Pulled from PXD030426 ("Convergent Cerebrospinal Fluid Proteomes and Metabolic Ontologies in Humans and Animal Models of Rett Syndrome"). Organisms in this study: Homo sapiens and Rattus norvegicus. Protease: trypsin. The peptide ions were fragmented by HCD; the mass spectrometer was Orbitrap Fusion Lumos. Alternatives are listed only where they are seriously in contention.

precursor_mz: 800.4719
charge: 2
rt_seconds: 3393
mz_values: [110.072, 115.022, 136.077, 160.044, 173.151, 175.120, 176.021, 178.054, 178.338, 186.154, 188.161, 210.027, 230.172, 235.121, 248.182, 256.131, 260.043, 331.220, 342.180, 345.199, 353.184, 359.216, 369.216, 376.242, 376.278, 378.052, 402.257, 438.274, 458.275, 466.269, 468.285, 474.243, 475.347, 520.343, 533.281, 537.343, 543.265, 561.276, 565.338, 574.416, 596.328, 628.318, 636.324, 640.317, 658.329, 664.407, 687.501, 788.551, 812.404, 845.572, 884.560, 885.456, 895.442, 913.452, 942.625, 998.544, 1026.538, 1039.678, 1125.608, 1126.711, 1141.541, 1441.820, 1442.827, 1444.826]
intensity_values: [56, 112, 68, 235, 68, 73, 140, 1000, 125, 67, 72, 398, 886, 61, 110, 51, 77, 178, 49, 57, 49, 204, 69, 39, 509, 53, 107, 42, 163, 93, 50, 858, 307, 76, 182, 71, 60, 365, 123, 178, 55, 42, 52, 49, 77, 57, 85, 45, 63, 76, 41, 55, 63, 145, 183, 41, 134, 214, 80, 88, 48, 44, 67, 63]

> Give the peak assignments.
[(376.278, "y1"), (475.347, "y2"), (574.416, "y3"), (687.501, "y4"), (788.551, "y5"), (845.572, "y6"), (942.625, "y7"), (1039.678, "y8"), (520.343, "y8 2+"), (1126.711, "y9"), (359.216, "b1"), (474.243, "b2"), (561.276, "b3"), (658.329, "b4"), (812.404, "b6"), (913.452, "b7"), (1026.538, "b8"), (1125.608, "b9"), (543.265, "b3-H2O"), (640.317, "b4-H2O"), (895.442, "b7-H2O"), (331.220, "a1"), (533.281, "a3"), (885.456, "a7"), (998.544, "a8"), (256.131, "PGT internal"), (353.184, "PPGT internal"), (369.216, "PGTL internal"), (466.269, "PPGTL internal"), (468.285, "PGTLV internal"), (565.338, "PPGTLV internal"), (230.172, "whole tag")]

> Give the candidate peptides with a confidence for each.
[+229.1629]-EDSPPGTLVVK[+229.1629]
Confidence in the match: 0.99
Lower-ranked matches: -

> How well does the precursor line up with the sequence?
Calculation gives m/z 800.4715, hence an error of +0.5 ppm.